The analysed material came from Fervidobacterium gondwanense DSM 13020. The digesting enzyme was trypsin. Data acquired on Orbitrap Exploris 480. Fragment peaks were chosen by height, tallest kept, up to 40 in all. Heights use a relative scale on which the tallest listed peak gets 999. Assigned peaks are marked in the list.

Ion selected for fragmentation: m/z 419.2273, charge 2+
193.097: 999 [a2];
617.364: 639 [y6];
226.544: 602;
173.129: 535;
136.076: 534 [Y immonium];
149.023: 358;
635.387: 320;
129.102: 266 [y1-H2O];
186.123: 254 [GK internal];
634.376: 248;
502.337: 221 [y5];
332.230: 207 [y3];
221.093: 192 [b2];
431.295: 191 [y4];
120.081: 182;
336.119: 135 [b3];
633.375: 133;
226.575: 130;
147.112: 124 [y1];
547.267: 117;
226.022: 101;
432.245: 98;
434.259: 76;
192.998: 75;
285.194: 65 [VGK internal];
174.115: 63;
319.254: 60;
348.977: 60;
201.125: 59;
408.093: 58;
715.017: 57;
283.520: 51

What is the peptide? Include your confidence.
- GYDAVGKK (99%)